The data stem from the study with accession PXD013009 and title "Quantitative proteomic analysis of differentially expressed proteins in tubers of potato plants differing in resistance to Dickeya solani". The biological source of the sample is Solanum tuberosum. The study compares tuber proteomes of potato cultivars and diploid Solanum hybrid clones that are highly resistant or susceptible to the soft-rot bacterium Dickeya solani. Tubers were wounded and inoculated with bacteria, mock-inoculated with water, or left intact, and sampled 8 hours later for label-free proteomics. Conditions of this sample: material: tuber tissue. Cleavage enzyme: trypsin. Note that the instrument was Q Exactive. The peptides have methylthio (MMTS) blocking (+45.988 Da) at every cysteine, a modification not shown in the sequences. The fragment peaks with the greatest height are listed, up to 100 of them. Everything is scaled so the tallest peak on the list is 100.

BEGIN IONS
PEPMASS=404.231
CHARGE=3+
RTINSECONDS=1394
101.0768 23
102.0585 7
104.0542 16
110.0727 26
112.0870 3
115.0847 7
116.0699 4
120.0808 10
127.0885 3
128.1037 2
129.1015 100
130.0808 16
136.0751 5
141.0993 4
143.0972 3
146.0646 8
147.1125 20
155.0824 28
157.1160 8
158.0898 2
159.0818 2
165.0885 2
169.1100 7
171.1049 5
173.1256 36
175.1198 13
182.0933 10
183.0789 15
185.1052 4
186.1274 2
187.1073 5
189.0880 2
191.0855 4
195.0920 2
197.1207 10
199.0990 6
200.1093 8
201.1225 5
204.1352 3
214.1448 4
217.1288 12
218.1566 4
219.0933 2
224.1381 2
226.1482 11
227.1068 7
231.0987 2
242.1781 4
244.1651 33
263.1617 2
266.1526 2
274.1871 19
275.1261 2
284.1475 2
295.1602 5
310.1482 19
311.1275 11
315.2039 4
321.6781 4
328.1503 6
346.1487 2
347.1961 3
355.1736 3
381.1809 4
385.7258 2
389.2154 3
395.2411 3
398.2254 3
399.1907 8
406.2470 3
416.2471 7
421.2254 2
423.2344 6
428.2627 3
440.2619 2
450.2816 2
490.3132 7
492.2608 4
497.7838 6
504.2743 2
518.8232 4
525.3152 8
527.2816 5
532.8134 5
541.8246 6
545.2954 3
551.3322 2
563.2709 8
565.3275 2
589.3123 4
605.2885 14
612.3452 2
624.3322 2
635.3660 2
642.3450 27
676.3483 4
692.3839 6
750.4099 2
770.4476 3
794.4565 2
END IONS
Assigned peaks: 147.1125 is y1 +K, 244.1651 is y2 +P, 315.2039 is y3 +A, 416.2471 is y4 +T, 545.2954 is y5 +E, 642.3450 is y6 +P, 321.6781 is y6++, 770.4476 is y7 +K, 385.7258 is y7++, 541.8246 is y10++ +AQL, 398.2254 is b7++, 129.1015 is y1-H2O, 527.2816 is y5-H2O, 624.3322 is y6-H2O, 497.7838 is y9-NH3++, 532.8134 is y10-H2O++, 182.0933 is b2-H2O, 183.0789 is b2-NH3, 310.1482 is b3-H2O, 423.2344 is b4-H2O, 551.3322 is b5-H2O, 389.2154 is b7-H2O++, 328.1503 is int(PET), 399.1907 is int(PETA)
Peptide matches: {"QAQLKPETAPK": 0.99}
Modified residues: none; Formula: C53H91N15O17; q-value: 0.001; Observed mass: 1209.671 Da